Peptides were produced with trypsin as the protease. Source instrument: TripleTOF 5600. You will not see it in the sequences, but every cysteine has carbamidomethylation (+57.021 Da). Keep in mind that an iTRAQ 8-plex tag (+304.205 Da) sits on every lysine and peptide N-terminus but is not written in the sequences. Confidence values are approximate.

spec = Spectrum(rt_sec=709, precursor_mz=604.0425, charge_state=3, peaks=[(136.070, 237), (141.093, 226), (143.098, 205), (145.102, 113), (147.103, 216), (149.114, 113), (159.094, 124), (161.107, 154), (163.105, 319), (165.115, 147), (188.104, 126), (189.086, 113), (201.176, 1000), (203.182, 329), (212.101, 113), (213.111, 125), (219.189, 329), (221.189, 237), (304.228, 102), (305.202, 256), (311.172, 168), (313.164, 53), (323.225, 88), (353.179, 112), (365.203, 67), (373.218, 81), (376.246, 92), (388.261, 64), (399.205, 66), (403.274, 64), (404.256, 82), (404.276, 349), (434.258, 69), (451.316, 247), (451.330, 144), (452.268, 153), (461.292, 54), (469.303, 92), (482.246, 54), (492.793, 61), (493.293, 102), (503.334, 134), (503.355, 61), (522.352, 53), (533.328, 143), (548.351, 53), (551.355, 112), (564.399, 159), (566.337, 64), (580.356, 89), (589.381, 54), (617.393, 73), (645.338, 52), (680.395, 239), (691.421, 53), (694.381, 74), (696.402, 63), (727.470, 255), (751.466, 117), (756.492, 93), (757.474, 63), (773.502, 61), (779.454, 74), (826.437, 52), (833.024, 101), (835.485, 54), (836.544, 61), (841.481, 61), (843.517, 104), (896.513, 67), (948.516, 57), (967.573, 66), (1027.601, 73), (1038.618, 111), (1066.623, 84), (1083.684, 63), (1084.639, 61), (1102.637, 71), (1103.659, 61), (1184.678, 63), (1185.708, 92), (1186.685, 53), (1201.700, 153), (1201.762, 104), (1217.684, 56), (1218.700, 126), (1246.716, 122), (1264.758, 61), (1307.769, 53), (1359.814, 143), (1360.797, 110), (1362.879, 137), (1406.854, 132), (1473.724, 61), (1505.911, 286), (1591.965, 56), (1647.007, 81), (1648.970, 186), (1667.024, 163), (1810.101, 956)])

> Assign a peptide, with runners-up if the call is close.
VVNRPNVYIK
Est. probability: 0.99

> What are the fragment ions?
404.276  b1
451.316  y1
492.793  b6++
503.355  b2
533.328  b7-H2O++
564.399  y2
617.393  b3
680.395  b9++
727.470  y3
773.502  b4
967.573  b6-NH3
1066.623  b7-NH3
1246.716  b8
1307.769  y8
1359.814  b9
1406.854  y9
1810.101  precursor